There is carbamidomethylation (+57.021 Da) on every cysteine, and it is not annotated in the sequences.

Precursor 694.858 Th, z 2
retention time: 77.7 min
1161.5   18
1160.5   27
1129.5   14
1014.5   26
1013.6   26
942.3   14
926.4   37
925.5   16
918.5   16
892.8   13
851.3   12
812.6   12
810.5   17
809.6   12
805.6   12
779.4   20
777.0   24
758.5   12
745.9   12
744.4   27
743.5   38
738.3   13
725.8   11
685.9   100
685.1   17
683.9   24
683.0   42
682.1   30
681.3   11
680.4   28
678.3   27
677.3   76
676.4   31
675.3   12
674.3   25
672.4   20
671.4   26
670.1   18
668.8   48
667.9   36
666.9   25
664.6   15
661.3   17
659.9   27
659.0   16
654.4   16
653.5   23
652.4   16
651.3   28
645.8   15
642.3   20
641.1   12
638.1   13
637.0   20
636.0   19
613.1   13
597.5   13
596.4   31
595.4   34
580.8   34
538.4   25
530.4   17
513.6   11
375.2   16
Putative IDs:
  IDFSFQLYDLK (0.99)
Modified residues: none
Theoretical neutral mass: 1387.7024 Da
Explained intensity: 27%
Backbone bonds with an ion: 8 of 10
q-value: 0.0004
Measured neutral mass: 1387.701 Da
Order not shown by the fragments: I1-D2, L10-K11
Fragment assignments:
y3: 375.2
y4: 538.4
y9²⁺: 580.8
y5: 651.3
prec-H2O²⁺: 685.9
b6: 738.3
y6: 779.4
b7: 851.3
y7: 926.4
y8: 1013.6
b8: 1014.5
b9: 1129.5
y9: 1160.5
y9 iso1: 1161.5

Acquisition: Proteins were proteolysed with trypsin. The data were collected using CID fragmentation. Fragment m/z values are accurate only to about 0.5.